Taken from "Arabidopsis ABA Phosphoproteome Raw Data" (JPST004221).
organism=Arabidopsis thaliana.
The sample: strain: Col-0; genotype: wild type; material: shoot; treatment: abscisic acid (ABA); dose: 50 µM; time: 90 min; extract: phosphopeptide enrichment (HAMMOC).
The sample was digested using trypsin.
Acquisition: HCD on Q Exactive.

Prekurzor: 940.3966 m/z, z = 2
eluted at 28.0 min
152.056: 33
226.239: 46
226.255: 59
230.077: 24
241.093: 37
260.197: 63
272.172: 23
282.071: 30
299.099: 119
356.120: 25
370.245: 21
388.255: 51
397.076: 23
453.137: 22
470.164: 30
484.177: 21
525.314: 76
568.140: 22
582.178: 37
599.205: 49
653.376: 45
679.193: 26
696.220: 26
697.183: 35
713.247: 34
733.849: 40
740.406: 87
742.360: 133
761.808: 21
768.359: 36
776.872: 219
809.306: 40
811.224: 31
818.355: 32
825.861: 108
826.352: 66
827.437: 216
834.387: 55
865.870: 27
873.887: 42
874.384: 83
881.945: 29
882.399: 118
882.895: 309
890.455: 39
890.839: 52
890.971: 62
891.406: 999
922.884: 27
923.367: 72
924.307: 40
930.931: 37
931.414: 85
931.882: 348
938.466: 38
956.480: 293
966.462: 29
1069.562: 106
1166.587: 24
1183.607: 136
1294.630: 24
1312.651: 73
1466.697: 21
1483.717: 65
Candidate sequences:
- NDS[Phospho]GNENIESSQHQLK	confident
Modified residues: phosphorylation on S3
Elemental formula: C71H115N24O34P
Calculated mass: 1878.7745 Da
Cleavages seen: 12 of 15
Neutral mass: 1878.779 Da
Order taken from the database: N1-D2, G4-N5, L15-K16
Fragment ions:
891.406 parent-H3PO4++
931.882 parent-NH3++
956.480 y8+
776.872 y14-H3PO4++
827.437 y7+
1183.607 y10+
742.360 y13++
299.099 b3-H3PO4+
825.861 y14++
1069.562 y9+
740.406 y6+
525.314 y4+
1312.651 y11+
1483.717 y13+
260.197 y2+
834.387 y15-H3PO4++
388.255 y3+
599.205 b6-H3PO4+
653.376 y5+
733.849 y13-NH3++
924.307 b8+
938.466 y8-H2O+
697.183 b6+
713.247 b7-H3PO4+
818.355 b15-H3PO4++
811.224 b7+
470.164 b5-H3PO4+
356.120 b4-H3PO4+
230.077 b2+
1166.587 y10-NH3+
1294.630 y11-H2O+
397.076 b3+
568.140 b5+
1466.697 y13-NH3+
370.245 y3-H2O+
761.808 b14-H3PO4++